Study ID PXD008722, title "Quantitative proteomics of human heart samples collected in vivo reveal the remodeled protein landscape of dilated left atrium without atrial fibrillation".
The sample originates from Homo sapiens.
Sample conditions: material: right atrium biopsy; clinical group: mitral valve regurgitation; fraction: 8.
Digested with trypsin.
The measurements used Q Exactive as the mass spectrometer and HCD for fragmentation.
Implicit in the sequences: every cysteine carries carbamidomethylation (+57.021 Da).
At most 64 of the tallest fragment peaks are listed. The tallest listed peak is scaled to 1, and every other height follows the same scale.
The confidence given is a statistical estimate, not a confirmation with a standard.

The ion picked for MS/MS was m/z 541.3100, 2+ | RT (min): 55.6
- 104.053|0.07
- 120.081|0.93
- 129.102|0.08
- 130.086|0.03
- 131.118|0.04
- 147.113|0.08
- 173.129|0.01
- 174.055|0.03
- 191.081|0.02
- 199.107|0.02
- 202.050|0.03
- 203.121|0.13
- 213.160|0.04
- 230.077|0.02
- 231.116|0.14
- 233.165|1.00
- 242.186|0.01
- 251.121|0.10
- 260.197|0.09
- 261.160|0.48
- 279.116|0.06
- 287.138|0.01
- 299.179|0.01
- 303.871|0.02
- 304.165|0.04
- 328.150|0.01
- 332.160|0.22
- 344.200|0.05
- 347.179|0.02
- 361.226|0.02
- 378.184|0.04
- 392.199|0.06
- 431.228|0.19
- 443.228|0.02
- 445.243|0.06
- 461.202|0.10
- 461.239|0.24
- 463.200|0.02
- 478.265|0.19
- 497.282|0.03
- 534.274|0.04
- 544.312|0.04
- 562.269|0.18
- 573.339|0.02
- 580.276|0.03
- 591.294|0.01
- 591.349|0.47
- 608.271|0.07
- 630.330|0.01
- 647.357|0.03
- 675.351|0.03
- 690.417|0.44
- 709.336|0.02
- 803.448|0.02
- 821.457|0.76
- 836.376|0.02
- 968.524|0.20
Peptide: LFMVLW[Dioxidation]LK
How sure: probable
Competing matches: none
Formula: C54H84N10O11S; Theoretical neutral mass: 1080.6042 Da; Error: +1.2 ppm; Matched intensity: 90%; Bond coverage: 7 of 7; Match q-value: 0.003; Source protein: Chloride intracellular channel protein 1 (CLIC1, O00299); Protein positions: 30-37; Order taken from the database: none
Matched peaks:
- 104.053|0.07 Imm-M
- 120.081|0.93 Imm-F
- 129.102|0.08 y1-18
- 130.086|0.03 y1-17
- 131.118|0.04 ?
- 147.113|0.08 y1
- 173.129|0.01 ?
- 174.055|0.03 ?
- 191.081|0.02 ?
- 199.107|0.02 ?
- 202.050|0.03 ?
- 203.121|0.13 MV-28 internal
- 213.160|0.04 VL internal
- 230.077|0.02 ?
- 231.116|0.14 MV internal
- 233.165|1.00 a2
- 242.186|0.01 y2-18
- 251.121|0.10 FM-28 internal
- 260.197|0.09 y2
- 261.160|0.48 b2
- 279.116|0.06 FM internal
- 287.138|0.01 ?
- 299.179|0.01 ?
- 303.871|0.02 ?
- 304.165|0.04 LW[Dioxidation]-28 internal
- 328.150|0.01 ?
- 332.160|0.22 LW[Dioxidation] internal
- 344.200|0.05 MVL internal
- 347.179|0.02 ?
- 361.226|0.02 ?
- 378.184|0.04 FMV internal
- 392.199|0.06 b3
- 431.228|0.19 VLW[Dioxidation] internal
- 443.228|0.02 ?
- 445.243|0.06 LW[Dioxidation]L internal
- 461.202|0.10 ?
- 461.239|0.24 y3-17
- 463.200|0.02 ?
- 478.265|0.19 y3
- 497.282|0.03 ?
- 534.274|0.04 ?
- 544.312|0.04 VLW[Dioxidation]L internal
- 562.269|0.18 MVLW[Dioxidation] internal
- 573.339|0.02 y4-18
- 580.276|0.03 ?
- 591.294|0.01 ?
- 591.349|0.47 y4
- 608.271|0.07 ?
- 630.330|0.01 ?
- 647.357|0.03 ?
- 675.351|0.03 ?
- 690.417|0.44 y5
- 709.336|0.02 ?
- 803.448|0.02 ?
- 821.457|0.76 y6
- 836.376|0.02 ?
- 968.524|0.20 y7